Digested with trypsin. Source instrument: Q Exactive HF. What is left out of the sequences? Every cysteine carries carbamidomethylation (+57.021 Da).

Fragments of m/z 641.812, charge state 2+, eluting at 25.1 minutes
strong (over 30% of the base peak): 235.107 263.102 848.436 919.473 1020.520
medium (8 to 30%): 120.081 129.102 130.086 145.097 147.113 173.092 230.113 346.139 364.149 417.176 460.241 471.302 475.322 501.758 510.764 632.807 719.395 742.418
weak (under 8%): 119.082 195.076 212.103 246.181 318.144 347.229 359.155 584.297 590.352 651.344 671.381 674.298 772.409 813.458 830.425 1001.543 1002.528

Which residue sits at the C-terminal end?
The residue is lysine (K).

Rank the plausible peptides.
{"DFTAEEDKTVK": "very strong"}

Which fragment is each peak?
a2 = 235.107, b2 = 263.102, y8 = 919.473, y9 = 1020.520, y7 = 848.436, y9 2+ = 510.764, y1 = 147.113, y1-H2O = 129.102, b3-H2O = 346.139, y6 = 719.395, b3 = 364.149, int(TA) = 173.092, y1-NH3 = 130.086, y4 = 475.322, p-H2O 2+ = 632.807, b4-H2O = 417.176, immonium F = 120.081, y9-H2O 2+ = 501.758, y8 2+ = 460.241, int(TA-CO) = 145.097, y10 2+ = 584.297, y5 = 590.352, y3 = 347.229, y7-H2O = 830.425, y2 = 246.181

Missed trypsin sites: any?
It contains 1, located after K8.

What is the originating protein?
Serine/threonine-protein phosphatase 4 regulatory subunit 2 (A0A7M7GIS0), residues 312 to 322.